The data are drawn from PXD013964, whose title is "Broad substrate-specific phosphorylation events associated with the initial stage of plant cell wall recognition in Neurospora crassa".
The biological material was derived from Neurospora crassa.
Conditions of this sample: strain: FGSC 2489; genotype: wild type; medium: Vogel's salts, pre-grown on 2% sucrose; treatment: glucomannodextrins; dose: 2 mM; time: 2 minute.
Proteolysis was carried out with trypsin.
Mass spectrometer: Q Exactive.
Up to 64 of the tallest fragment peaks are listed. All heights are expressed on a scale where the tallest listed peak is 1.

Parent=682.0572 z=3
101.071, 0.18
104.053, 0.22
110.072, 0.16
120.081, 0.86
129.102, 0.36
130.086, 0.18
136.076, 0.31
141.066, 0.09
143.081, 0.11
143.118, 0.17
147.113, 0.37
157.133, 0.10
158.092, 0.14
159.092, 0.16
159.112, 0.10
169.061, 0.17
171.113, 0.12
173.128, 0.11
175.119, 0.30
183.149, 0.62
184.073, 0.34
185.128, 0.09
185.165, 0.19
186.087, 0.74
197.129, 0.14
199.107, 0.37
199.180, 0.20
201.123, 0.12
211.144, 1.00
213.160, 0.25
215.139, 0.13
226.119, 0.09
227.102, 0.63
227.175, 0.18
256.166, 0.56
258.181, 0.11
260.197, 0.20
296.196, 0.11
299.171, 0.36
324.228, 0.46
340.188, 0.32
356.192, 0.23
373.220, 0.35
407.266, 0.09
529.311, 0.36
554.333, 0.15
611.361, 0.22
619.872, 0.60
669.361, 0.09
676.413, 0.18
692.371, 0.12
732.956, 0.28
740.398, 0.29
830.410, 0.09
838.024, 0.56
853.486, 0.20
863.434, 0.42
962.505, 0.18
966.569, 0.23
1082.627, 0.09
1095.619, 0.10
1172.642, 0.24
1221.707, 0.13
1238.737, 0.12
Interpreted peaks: 373.220 y3 | 529.311 y5 | 692.371 y6 | 863.434 y8 | 962.505 y9 | 1172.642 y11 | 186.087 b2 | 299.171 b3 | 356.192 y3-17 | 169.061 b2-17 | 158.092 a2 | 101.071 imm(Q) | 120.081 imm(F) | 136.076 imm(Y)
Top hit: GQILVITFPLVGNYGVPSR[Methyl] 40%